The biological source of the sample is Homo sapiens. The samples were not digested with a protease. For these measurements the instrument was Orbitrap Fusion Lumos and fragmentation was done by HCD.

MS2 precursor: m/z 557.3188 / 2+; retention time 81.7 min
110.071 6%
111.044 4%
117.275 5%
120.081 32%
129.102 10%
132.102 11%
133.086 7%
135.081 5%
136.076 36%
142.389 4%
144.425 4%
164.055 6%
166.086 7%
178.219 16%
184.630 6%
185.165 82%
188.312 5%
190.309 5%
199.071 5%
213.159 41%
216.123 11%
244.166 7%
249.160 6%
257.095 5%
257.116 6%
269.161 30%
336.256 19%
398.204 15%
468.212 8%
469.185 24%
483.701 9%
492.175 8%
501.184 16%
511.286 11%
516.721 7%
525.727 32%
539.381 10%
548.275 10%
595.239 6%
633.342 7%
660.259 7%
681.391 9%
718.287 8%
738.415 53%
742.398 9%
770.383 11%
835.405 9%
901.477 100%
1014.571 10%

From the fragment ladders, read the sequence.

Given a precursor m/z of 557.3188 and a charge of 2+, the neutral mass equals 1112.623 Da.

From the C-terminus, the y series, with water plus one proton (19.018) as its origin:
y1 132.102: +113.084 = L/I
y2 269.161: +137.059 = H
y3 398.204: +129.043 = E
y4 511.286: +113.082 = L/I
y6 681.391: +170.105 = a gap that may be A + V, or G + L/I (this step gives no order)
y7 738.415: +57.024 = G
y8 901.477: +163.062 = Y
y9 1014.571: +113.094 = L/I
From: last y ion; to: whole peptide (MH+); difference: 99.06 = V

These steps get as far as VLYG[170.105]LEHL, leaving the gaps open. Mass does not tell L from I, so L stands for either.

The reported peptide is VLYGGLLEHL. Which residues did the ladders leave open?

170.105 = GL (calculated 170.106)
Whole peptide: calculated 1112.623 Da, measured 1112.623.

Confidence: 99%
Fragment annotation: y1 (132.102), y2 (269.161), y3 (398.204), y4 (511.286), y6 (681.391), y7 (738.415), y8 (901.477), y9 (1014.571), b2 (213.159), a2 (185.165), H immonium (110.071), Y immonium (136.076)